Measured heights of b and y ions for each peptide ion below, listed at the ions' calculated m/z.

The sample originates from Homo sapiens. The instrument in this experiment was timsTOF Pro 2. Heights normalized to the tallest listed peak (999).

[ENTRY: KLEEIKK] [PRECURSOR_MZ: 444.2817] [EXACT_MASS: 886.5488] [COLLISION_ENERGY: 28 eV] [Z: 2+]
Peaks
{242.19, 108} b2
{275.21, 666} y2
{371.23, 765} b3
{388.29, 351} y3
{500.27, 837} b4
{517.33, 216} y4
{613.36, 999} b5
{646.38, 234} y5
{741.45, 441} b6
{759.46, 477} y6
END

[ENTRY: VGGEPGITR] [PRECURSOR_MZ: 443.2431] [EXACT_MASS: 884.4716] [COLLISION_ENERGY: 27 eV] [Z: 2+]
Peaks
{440.21, 246} b5
{446.27, 80} y4
{543.32, 999} y5
{729.39, 333} y7
{786.41, 72} y8
END

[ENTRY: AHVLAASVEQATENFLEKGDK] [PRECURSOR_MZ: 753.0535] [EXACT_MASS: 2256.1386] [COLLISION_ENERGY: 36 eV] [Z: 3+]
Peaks
{209.10, 118} b2
{262.14, 411} y2
{308.17, 999} b3
{319.16, 540} y3
{325.68, 359} b7(2+)
{421.26, 270} b4
{439.74, 329} b9(2+)
{447.26, 376} y4
{475.75, 376} y8(2+)
{492.29, 300} b5
{503.77, 376} b10(2+)
{539.29, 347} b11(2+)
{563.33, 347} b6
{576.30, 681} y5
{589.81, 129} b12(2+)
{590.80, 382} y10(2+)
{650.36, 411} b7
{654.33, 429} b13(2+)
{689.38, 376} y6
{690.34, 253} y12(2+)
{749.43, 259} b8
{754.86, 699} y13(2+)
{784.89, 153} b15(2+)
{804.40, 517} y14(2+)
{836.45, 200} y7
{878.47, 170} b9
{883.43, 540} y16(2+)
{918.95, 176} y17(2+)
{950.49, 341} y8
{975.49, 435} y18(2+)
{1006.53, 170} b10
{1025.03, 129} y19(2+)
{1077.57, 65} b11
{1079.54, 123} y9
{1180.58, 394} y10
{1251.62, 71} y11
{1421.70, 212} b14
{1508.72, 405} y13
{1694.82, 59} y15
END

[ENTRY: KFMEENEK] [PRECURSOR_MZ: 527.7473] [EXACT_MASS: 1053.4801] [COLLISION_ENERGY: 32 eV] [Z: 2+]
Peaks
{390.20, 248} y3
{519.24, 999} y4
{648.28, 147} y5
{779.32, 339} y6
{779.34, 401} b6
{926.39, 135} y7
END

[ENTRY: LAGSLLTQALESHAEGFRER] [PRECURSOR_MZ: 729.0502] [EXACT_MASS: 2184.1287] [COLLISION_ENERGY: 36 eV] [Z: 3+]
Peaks
{304.17, 139} y4(2+)
{329.18, 268} b4
{432.72, 222} y7(2+)
{442.27, 453} b5
{544.77, 537} y9(2+)
{609.29, 314} y10(2+)
{656.40, 102} b7
{664.35, 139} y5
{665.83, 472} y11(2+)
{701.35, 796} y12(2+)
{765.38, 518} y13(2+)
{815.90, 999} y14(2+)
{863.44, 250} b17(2+)
{864.43, 407} y7
{872.44, 814} y15(2+)
{928.98, 509} y16(2+)
{972.50, 342} y17(2+)
{1001.01, 999} y18(2+)
{1001.49, 731} y8
{1036.53, 953} y19(2+)
{1330.65, 231} y11
{1630.79, 194} y14
END